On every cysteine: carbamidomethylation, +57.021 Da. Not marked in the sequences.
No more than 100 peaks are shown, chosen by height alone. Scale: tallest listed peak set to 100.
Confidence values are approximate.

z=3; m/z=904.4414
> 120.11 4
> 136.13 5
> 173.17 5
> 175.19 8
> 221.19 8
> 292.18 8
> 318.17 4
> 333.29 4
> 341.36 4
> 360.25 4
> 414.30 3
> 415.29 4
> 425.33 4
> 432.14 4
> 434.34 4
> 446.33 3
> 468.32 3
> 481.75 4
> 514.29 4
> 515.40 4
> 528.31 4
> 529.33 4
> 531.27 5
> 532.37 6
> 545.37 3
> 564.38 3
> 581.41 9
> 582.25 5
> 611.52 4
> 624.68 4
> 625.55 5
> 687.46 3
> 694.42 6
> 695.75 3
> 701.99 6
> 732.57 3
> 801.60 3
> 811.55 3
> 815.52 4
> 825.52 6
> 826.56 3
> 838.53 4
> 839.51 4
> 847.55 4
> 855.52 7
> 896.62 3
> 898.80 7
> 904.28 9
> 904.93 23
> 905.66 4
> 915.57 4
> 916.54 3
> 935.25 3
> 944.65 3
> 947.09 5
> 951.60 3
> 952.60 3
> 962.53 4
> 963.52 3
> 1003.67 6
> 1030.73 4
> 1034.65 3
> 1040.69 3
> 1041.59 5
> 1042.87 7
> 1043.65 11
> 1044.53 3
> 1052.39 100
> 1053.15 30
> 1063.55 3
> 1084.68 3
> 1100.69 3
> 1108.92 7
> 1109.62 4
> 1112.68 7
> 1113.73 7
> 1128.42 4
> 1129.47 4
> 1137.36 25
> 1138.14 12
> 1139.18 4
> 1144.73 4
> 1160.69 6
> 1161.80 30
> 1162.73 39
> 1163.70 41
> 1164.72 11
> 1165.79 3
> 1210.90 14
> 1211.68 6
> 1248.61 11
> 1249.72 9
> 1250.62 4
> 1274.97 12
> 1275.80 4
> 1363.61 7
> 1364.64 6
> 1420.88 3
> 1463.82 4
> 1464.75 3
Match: unassigned
Neutral mass: 2710.302 Da

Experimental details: Sample source (organism): Homo sapiens. enzyme=trypsin. How were the spectra acquired? On Orbitrap Fusion, using HCD. Fragment masses are of low resolution, good to about 0.5 m/z.